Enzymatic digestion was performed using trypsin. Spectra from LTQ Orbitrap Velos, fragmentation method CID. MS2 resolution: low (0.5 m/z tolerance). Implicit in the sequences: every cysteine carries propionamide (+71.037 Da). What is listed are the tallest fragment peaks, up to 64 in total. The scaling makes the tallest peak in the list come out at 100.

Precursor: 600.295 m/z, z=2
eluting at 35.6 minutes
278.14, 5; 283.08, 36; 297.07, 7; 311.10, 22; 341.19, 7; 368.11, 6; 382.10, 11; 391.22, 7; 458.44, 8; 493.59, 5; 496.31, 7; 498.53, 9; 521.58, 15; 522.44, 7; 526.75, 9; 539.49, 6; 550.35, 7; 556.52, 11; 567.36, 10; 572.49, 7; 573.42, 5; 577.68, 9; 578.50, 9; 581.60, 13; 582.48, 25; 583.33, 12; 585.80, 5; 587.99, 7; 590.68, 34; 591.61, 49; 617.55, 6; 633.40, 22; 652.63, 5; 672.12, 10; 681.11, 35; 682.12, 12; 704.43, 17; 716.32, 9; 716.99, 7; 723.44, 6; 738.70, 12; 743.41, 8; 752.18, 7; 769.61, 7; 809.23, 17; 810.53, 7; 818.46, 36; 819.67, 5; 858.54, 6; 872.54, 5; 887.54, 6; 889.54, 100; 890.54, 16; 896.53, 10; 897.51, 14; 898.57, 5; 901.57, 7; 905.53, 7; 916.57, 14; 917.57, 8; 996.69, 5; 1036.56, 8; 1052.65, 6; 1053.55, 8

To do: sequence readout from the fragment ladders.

In neutral form, the 2+ precursor at m/z 600.295 has a mass of 1198.575 Da.

y fragments, read from the C-terminus, starting with one water and one proton (19.018):
y2 278.14: +259.12 = possibly K/Q + M
y3 391.22: +113.08 = L/I
y5 633.40: +242.18 = possibly E + L/I, or K/Q + N
y6 704.43: +71.03 = A
y7 818.46: +114.03 = N
y8 889.54: +71.08 = A
y9 1052.65: +163.11 = Y
MH+ exceeds the last y ion by 146.93, corresponding to F

Reading from the N-terminal end, the b series starts at a proton (1.007):
b2 311.10: +310.09 = possibly F + Y, or M(+15.99) + Y
b3 382.10: +71.00 = A
b4 496.31: +114.21 = N
b5 567.36: +71.05 = A
b6 681.11: +113.75 = N
b7 809.23: +128.12 = K/Q
b9 1053.55: +244.32 = possibly D + E, or F + P, or L/I + M, or M(+15.99) + P
Beyond the last b ion, up to the whole peptide (MH+, less water): 128.02 = K/Q

From b 1053.55, y 278.14 and the neutral mass: 131.10 = M

Peptide: FYANANQIMK | calculated mass: 1198.580 Da. Telling L from I or K from Q takes more than these masses.

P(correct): 99%
Matched peaks: y8 = 889.54; p-H2O^2 = 591.61; y7 = 818.46; a2 = 283.08; b6 = 681.11; y5 = 633.40; b2 = 311.10; y6 = 704.43; b7 = 809.23; y8 13C = 890.54; b6 13C = 682.12; b3 = 382.10; b5 = 567.36; y9^2 = 526.75; b9-NH3 = 1036.56; b9 = 1053.55; b5-NH3 = 550.35; b4 = 496.31; y3 = 391.22; b8-NH3 = 905.53; y9 = 1052.65; y8-NH3 = 872.54; y2 = 278.14